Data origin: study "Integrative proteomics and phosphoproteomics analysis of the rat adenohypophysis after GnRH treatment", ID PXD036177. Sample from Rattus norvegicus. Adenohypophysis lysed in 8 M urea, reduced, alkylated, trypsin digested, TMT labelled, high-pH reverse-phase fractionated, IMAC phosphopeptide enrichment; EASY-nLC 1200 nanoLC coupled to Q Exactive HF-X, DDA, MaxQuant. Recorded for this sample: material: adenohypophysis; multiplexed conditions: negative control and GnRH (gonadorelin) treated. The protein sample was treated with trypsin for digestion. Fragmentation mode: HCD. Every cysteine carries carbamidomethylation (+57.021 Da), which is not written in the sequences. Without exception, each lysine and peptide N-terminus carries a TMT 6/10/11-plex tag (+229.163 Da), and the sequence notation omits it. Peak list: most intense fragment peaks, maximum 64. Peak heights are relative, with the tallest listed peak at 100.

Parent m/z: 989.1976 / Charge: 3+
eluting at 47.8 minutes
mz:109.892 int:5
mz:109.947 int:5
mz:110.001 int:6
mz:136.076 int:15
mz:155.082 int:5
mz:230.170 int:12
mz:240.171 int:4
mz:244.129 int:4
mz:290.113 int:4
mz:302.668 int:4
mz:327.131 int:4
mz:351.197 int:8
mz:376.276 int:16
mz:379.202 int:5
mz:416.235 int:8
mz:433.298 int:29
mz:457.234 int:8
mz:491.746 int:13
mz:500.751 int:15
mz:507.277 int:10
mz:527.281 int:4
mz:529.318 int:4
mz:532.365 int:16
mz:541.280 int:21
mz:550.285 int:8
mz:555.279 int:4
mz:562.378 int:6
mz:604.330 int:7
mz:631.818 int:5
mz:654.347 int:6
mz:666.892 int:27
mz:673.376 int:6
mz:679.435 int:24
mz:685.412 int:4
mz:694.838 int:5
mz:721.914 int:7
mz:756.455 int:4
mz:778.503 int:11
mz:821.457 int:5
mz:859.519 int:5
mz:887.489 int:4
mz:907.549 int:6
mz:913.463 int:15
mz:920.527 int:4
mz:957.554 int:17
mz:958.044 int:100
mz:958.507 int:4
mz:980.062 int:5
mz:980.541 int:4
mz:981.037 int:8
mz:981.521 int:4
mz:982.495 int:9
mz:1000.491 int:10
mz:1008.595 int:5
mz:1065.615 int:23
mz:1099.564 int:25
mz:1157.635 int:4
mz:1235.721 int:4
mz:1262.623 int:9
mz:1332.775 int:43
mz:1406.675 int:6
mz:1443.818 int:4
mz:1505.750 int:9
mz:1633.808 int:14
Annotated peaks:
376.28,y1 +K
433.30,y2 +G
532.37,y3 +V
679.44,y4 +F
778.50,y5 +V
907.55,y6 +E
1008.60,y7 +T
1065.62,y8 +G
1235.72,y10 +GI
1332.78,y11 +P
666.89,y11++
507.28,b3 +YGG
604.33,b4 +P
913.46,b7 +PPD
1000.49,b8 +S
1099.56,b9 +V
1262.62,b10 +Y
1406.68,b12 +SG
1505.75,b13 +V
1633.81,b14 +Q
1443.82,y12-NH3
721.91,y12-H2O++
155.08,int GP
244.13,int SGV
555.28,int PGIGTE
136.08,imm(Y)
230.17,cleaved tag
Peptide matches:
  YGGPPPDSVYSGVQPGIGTEVFVGK (0.99)
Modifications: only the fixed ones; Explained intensity: 52%; Bond coverage: 18 of 24; Measured neutral mass: 2964.571 Da; Residues whose order the peaks leave open: Y1-G3, P5-D7, S11-G12, G16-I17
Probable second peptide in the scan: ADIGVAMGIVGSDVSK (2+), giving b2 416.24, b3 529.32, y3 562.38, b5 685.41, y6 821.46, b7 887.49, y7 920.53